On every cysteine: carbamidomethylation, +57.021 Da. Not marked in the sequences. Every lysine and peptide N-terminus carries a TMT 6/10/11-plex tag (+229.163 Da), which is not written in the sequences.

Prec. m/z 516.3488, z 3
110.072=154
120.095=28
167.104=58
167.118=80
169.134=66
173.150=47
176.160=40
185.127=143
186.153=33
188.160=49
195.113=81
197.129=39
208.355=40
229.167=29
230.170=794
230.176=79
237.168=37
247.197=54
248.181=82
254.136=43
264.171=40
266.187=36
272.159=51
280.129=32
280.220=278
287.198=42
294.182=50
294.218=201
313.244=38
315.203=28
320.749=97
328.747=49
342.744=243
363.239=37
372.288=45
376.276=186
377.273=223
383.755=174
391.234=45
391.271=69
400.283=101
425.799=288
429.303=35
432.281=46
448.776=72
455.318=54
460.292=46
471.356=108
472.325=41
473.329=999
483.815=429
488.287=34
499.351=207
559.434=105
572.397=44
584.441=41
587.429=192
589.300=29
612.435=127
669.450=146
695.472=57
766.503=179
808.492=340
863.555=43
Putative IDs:
  KPPPPVPK (confident, 99%)
Modified residues: only the fixed ones | Molecular formula: C66[13C]12H130N13[15N]3O15 | Monoisotopic mass: 1546.0215 Da | Mass error: +2.0 ppm | Intensity explained: 47% | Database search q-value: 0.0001 | Protein: Disks large-associated protein 4 (DLGAP4, Q9Y2H0) | Position in protein: 924-931 | Measured neutral mass: 1546.025 Da | Residues the ladder does not order: none
Matched peaks:
ion	m/z
whole tag	230.17
y2²⁺	237.17
int(PPV)	294.18
b1²⁺	294.22
b2²⁺	342.74
y1	376.28
y5²⁺	383.76
int(PPPV)	391.23
b3²⁺	391.27
y6²⁺	432.28
y2-H2O	455.32
y2	473.33
int(PPPPV)	488.29
a1	559.43
y3	572.40
b1	587.43
y4	669.45
y5	766.50
y6	863.56

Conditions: The specimen is from Homo sapiens. Sample conditions: run type: fraction series; material: cells; fraction: 8. The proteins had been digested by trypsin. The mass spectrometer used was Q Exactive HF, with HCD as the fragmentation method.